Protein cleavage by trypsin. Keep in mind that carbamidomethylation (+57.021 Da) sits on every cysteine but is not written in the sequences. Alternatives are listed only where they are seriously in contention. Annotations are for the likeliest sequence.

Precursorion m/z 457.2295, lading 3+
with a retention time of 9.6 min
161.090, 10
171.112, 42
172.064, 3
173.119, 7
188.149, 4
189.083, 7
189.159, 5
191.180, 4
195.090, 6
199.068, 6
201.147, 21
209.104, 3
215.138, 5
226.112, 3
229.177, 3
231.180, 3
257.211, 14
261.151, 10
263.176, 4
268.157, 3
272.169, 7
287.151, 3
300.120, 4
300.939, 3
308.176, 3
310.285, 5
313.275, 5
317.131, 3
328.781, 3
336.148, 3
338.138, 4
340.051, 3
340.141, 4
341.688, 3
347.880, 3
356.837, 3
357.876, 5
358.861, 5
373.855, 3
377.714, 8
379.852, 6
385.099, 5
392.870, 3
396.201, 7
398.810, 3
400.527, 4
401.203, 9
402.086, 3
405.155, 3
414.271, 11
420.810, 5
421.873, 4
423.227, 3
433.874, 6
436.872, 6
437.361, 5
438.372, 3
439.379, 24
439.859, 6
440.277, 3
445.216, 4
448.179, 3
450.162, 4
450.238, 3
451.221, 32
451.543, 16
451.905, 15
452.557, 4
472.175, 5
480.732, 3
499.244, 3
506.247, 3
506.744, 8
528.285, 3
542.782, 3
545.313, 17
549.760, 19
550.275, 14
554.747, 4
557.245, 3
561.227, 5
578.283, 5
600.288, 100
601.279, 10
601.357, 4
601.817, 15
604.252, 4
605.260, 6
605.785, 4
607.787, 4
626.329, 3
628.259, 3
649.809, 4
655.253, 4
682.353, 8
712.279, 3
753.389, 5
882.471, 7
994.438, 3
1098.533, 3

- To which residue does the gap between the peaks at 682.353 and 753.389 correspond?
  The interval measures 71.036 and matches alanine (A), residue mass 71.037.

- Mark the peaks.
  261.151 y2 +NK; 545.313 y5 +GIN; 682.353 y6 +H; 341.688 y6++; 753.389 y7 +A; 506.247 y9++ +EE; 1098.533 y10 +S; 549.760 y10++; 600.288 y11++ +T; 400.527 y11+++; 649.809 y12++ +V; 171.112 b2 +AV; 528.285 y5-NH3; 451.221 prec-H2O+++

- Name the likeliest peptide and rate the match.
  {"AVTSEEAHGINNK": "firm"}